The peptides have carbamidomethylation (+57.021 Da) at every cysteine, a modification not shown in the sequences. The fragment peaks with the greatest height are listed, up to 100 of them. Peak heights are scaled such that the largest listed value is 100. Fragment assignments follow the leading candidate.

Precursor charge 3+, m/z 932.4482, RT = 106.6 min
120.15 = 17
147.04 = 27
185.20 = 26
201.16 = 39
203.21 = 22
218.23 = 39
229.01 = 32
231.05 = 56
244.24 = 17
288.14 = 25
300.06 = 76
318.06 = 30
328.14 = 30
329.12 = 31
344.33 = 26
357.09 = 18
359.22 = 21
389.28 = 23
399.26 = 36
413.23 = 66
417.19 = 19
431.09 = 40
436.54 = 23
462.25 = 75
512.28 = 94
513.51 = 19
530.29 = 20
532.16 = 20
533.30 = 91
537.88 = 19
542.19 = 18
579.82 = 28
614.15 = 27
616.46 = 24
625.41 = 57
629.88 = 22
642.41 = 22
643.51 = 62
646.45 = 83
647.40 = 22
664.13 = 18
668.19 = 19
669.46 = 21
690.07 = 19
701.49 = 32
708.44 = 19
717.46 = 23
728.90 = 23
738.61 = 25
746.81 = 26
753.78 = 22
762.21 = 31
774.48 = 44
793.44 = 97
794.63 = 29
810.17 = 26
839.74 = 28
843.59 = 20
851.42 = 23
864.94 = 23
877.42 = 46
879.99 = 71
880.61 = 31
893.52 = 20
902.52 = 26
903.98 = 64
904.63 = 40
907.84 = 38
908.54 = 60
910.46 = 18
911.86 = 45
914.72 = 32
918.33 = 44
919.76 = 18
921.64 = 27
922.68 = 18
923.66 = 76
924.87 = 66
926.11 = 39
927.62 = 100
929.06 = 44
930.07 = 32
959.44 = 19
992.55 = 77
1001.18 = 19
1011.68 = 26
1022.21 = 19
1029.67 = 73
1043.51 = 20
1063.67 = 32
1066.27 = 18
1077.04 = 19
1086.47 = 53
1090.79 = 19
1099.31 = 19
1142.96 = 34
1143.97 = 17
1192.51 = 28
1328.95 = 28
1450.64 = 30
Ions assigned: Imm-F = 120.15 | y1 = 147.04 | a2 = 203.21 | y2 = 218.23 | b2 = 231.05 | b3 = 318.06 | b4-H2O = 413.23 | y4 = 462.25 | b5-H2O = 512.28 | b5 = 530.29 | y5 = 533.30 | y6 = 646.45 | y6 iso1 = 647.40 | b15-H2O 2+ = 728.90 | b7 = 774.48 | y7 = 793.44 | y7 iso1 = 794.63 | b18-H2O 2+ = 893.52 | b18 2+ = 902.52 | y18 2+ = 918.33 | y8 = 921.64 | y8 iso1 = 922.68 | b19-H2O 2+ = 929.06 | y9 = 992.55 | y20 2+ = 1011.68 | y10 = 1063.67 | y11 = 1192.51 | y13 = 1450.64
Top hit: TESIVMIGEIGGSAEEEAAQFLADEAK (0.98)
Mods: none
Precursor error: +0.3 ppm
Intensity explained: 34%
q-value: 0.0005
From protein: Succinate--CoA ligase [ADP-forming] subunit alpha (sucD, A0AAX3WME1)
Species: Methylorubrum extorquens
Neutral mass: 2794.323 Da

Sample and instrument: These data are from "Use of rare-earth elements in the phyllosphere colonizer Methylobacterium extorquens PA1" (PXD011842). The specimen is from Methylorubrum extorquens PA1. Recorded for this sample: strain: PA1; material: bacterial cells. For digestion, trypsin was used. Run on Orbitrap Fusion, fragmented with HCD. The fragment scans are low resolution (about ±0.5 m/z).